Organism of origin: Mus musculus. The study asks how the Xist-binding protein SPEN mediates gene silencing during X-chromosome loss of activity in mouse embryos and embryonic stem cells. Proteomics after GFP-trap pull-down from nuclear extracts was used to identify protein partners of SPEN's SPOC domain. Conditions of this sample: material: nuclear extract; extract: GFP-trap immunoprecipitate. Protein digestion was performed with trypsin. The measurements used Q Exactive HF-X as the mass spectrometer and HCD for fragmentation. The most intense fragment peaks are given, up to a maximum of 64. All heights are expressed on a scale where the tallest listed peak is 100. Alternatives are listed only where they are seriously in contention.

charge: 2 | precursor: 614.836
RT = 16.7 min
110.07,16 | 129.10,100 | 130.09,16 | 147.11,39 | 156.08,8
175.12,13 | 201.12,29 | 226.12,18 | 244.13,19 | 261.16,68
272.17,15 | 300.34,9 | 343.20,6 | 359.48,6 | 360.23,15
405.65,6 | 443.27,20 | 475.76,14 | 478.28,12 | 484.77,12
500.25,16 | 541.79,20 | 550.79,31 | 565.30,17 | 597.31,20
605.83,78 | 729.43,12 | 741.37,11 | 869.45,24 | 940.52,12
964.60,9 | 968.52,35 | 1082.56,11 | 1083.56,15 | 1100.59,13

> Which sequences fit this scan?
1) EVDRPGSKVNK (high)

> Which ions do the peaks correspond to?
y1-H2O (129.10); parent-H2O^2+ (605.83); y2 (261.16); y1 (147.11); b9 (968.52); a2 (201.12); b8 (869.45); y8^2+ (443.27); b10^2+ (541.79); y2-NH3 (244.13); b4 (500.25); y1-NH3 (130.09); y3 (360.23); b9-H2O^2+ (475.76); y7 (729.43); b9^2+ (484.77); b10 (1082.56); y3-NH3 (343.20)

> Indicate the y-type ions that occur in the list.
y1, y2, y3, y7 and y8.